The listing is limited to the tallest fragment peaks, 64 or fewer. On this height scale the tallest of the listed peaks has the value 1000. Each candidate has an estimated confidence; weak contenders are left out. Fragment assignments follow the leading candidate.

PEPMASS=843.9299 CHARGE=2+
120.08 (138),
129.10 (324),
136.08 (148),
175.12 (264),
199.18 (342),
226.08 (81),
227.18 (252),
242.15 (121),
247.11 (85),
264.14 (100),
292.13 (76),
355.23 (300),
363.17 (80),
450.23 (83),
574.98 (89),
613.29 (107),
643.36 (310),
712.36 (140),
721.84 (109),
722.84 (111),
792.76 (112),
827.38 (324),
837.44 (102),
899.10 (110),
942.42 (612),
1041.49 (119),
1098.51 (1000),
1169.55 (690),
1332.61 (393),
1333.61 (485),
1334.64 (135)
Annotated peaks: 136.08 -> immonium Y | 175.12 -> y1 | 199.18 -> a2 | 227.18 -> b2 | 242.15 -> internal-LQ | 264.14 -> internal-QY-CO | 292.13 -> internal-QY | 355.23 -> b3 | 450.23 -> y4 | 613.29 -> y5 | 712.36 -> y6 | 721.84 -> y13-H2O^2 | 827.38 -> y7 | 942.42 -> y8 | 1041.49 -> y9 | 1098.51 -> y10 | 1169.55 -> y11 | 1332.61 -> y12 | 1333.61 -> y12 isotope
Top candidate: LLQYAGVDDVYTSSR (99%)
Modifications: none | Chemical formula: C74H115N19O26 | Mass error: +11.4 ppm | Matched intensity: 77% | Backbone bonds with an ion: 11 of 14 | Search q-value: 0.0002 | Source protein: Small ribosomal subunit protein uS5 (rps2, P27685) | Protein positions: 200-214 | Taxon: Dictyostelium discoideum | Observed mass: 1685.845 Da | Order taken from the database: T12-S14

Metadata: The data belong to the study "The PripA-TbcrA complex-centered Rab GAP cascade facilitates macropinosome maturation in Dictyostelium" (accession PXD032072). Sampled organism(s): Dictyostelium discoideum. The study identifies the PripA-TbcrA complex acting as a Rab GAP cascade during macropinosome maturation in Dictyostelium. Proteins bound to PripA-GFP were pulled down with anti-GFP beads, separated by SDS-PAGE, and each lane was cut into three slices for LC-MS/MS. The protease used was trypsin. Note that the data were acquired on Q Exactive with HCD fragmentation.